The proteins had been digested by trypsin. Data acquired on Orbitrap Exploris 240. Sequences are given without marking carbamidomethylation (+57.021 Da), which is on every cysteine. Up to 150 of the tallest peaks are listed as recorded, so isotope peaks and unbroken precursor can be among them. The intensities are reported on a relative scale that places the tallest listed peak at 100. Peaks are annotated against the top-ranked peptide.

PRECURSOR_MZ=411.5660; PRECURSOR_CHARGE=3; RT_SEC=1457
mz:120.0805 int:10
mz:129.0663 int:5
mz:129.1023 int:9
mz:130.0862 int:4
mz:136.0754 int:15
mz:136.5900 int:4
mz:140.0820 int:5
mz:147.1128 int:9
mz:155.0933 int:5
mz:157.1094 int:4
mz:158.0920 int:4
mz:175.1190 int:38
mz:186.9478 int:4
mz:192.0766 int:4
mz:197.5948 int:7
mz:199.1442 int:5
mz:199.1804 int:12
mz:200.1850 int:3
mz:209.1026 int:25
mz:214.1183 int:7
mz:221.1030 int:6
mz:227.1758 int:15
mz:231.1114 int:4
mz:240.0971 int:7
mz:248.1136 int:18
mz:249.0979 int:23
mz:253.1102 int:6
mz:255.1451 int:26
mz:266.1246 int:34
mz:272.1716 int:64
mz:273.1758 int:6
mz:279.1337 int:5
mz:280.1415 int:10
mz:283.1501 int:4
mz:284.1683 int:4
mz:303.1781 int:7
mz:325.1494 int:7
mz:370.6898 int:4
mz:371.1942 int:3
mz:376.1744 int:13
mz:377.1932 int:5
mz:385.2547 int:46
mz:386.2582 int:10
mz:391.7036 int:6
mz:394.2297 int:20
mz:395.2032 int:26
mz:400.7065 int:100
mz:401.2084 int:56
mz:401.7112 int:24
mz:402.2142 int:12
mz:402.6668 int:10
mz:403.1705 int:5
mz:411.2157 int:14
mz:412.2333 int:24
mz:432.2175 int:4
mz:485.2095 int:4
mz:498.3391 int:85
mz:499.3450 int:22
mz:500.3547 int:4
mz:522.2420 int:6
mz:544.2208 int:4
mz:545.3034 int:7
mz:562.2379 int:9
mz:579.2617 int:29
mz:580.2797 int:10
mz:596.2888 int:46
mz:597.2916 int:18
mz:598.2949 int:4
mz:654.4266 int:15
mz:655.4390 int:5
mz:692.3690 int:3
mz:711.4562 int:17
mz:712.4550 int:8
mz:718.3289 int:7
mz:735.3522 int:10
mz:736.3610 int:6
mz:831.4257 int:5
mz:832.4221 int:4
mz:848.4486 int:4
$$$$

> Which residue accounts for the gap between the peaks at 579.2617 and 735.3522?
They sit 156.0905 apart, and that matches lysine (K) with formylation (residue mass 156.0899).

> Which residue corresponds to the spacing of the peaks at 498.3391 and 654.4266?
That is a gap of 156.0875, so it matches lysine (K) with formylation (residue mass 156.0899).

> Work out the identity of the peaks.
y1 = 175.1190, y2 = 272.1716, y2^2+ = 136.5900, y3 = 385.2547, y4 = 498.3391, y5 = 654.4266, y6 = 711.4562, b2 = 266.1246, b3^2+ = 197.5948, b4 = 522.2420, b5 = 579.2617, b6 = 735.3522, y1-18 = 157.1094, y1-17 = 158.0920, y2-17 = 255.1451, b2-18 = 248.1136, b2-17 = 249.0979, b3-18 = 376.1744, b4-17^2+ = 253.1102, b5-17 = 562.2379, b6-17 = 718.3289, internal LL-28 = 199.1804, internal GK[Formyl] = 214.1183, internal LL = 227.1758, internal LL-28 M+1 = 200.1850, y2 M+1 = 273.1758, y3 M+1 = 386.2582, y4 M+1 = 499.3450, y6 M+1 = 712.4550, b6 M+1 = 736.3610

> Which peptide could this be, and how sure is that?
HQQQGK[Formyl]LLPR
How sure: 0.90

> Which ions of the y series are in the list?
y1, y2, y3, y4, y5 and y6.

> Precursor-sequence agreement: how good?
The calculated m/z is 411.5668, so the error is -1.9 ppm.